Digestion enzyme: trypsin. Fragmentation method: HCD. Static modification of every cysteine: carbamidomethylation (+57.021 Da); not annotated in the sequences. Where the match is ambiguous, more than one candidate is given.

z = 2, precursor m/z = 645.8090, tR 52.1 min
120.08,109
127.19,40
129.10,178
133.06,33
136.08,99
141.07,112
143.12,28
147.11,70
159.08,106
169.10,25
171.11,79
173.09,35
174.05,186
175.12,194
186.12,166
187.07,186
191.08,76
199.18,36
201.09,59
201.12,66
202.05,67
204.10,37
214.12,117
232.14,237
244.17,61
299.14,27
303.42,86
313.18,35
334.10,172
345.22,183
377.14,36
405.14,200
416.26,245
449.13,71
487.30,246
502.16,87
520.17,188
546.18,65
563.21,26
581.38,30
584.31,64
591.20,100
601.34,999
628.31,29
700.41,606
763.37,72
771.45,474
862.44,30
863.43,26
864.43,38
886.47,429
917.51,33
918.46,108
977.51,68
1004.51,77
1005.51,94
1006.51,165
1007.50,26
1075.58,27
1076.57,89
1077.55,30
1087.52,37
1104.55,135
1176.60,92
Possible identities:
1. ADW(diox)DAVNAAIGR - 45%
2. ADW(diox)DAVNAALGR - 45%
I/L variants: identical fragment masses.
Precursor neutral mass: 1289.603 Da
What each peak is for the first candidate:
  143.12 internal AV-CO
  159.08 a2
  171.11 internal AV
  175.12 y1
  186.12 internal VN-CO
  187.07 b2
  214.12 internal VN
  232.14 y2
  313.18 internal AAIG
  334.10 internal DW(diox)
  345.22 y3
  377.14 a3
  405.14 b3
  416.26 y4
  449.13 internal DW(diox)D
  487.30 y5
  502.16 b4-H2O
  520.17 b4
  563.21 a5
  584.31 y6-NH3
  591.20 b5
  601.34 y6
  700.41 y7
  771.45 y8
  886.47 y9
  1087.52 y10-NH3
  1104.55 y10